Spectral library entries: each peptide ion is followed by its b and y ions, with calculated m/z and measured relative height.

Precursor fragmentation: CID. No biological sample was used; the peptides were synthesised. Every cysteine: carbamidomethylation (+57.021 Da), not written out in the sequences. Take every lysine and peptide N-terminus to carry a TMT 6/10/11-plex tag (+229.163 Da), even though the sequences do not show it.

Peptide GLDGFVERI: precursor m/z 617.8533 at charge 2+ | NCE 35
287.192 / 31 "b1"
288.203 / 94 "y2"
400.276 / 62 "b2"
417.246 / 31 "y3"
418.219 / 62 "y7(2+)"
515.303 / 1000 "b3"
516.314 / 219 "y4"
552.306 / 281 "b8(2+)"
572.324 / 62 "b4"
719.393 / 156 "b5"
720.404 / 969 "y6"
818.461 / 188 "b6"
835.431 / 31 "y7"
947.504 / 219 "b7"
948.515 / 125 "y8"

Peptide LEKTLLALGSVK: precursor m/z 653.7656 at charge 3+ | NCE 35
343.254 / 10 "b1"
376.276 / 140 "y1"
415.281 / 20 "b3(2+)"
465.805 / 80 "b4(2+)"
472.297 / 30 "b2"
475.344 / 70 "y2"
522.347 / 320 "b5(2+)"
562.376 / 120 "y3"
578.889 / 670 "b6(2+)"
614.407 / 1000 "b7(2+)"
619.398 / 520 "y4"
670.950 / 420 "b8(2+)"
699.460 / 240 "b9(2+)"
732.482 / 190 "y5"
742.976 / 170 "b10(2+)"
744.500 / 60 "y10(2+)"
792.510 / 20 "b11(2+)"
803.519 / 210 "y6"
809.021 / 70 "y11(2+)"
916.603 / 110 "y7"
1029.687 / 10 "y8"
1156.771 / 10 "b6"
1227.808 / 10 "b7"

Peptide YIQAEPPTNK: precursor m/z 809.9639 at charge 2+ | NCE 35
376.276 / 50 "y1"
393.234 / 150 "b1"
490.319 / 30 "y2"
506.318 / 150 "b2"
591.366 / 30 "y3"
634.376 / 200 "b3"
688.419 / 60 "y4"
705.413 / 230 "b4"
785.472 / 1000 "y5"
834.456 / 750 "b5"
914.514 / 90 "y6"
931.509 / 30 "b6"
985.552 / 100 "y7"
1113.610 / 100 "y8"
1129.609 / 20 "b8"
1226.694 / 80 "y9"
1243.652 / 30 "b9"

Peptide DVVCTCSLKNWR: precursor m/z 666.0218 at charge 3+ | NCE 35
345.197 / 400 "b1"
361.198 / 80 "y2"
416.753 / 160 "y4(2+)"
444.266 / 360 "b2"
473.295 / 120 "y5(2+)"
475.241 / 120 "y3"
516.811 / 200 "y6(2+)"
543.334 / 480 "b3"
596.827 / 120 "y7(2+)"
647.350 / 200 "y8(2+)"
703.365 / 160 "b4"
727.366 / 360 "y9(2+)"
761.412 / 720 "b9(2+)"
776.900 / 320 "y10(2+)"
804.412 / 240 "b5"
818.434 / 440 "b10(2+)"
826.434 / 1000 "y11(2+)"
832.499 / 160 "y4"
911.473 / 760 "b11(2+)"
964.443 / 40 "b6"
1032.615 / 80 "y6"
1051.475 / 80 "b7"
1192.646 / 40 "y7"
1293.693 / 40 "y8"

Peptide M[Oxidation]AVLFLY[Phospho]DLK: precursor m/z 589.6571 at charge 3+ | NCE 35
376.276 / 1000 "y1"
377.206 / 190 "b1"
424.212 / 40 "y4(2+)"
448.243 / 20 "b2"
480.754 / 180 "y5(2+)"
489.360 / 210 "y2"
547.311 / 130 "b3"
554.288 / 260 "y6(2+)"
604.387 / 120 "y3"
610.830 / 50 "y7(2+)"
660.395 / 170 "b4"
695.883 / 20 "y9(2+)"
807.464 / 210 "b5"
847.416 / 90 "y4"
920.548 / 50 "b6"
960.500 / 20 "y5"
1278.604 / 90 "b8"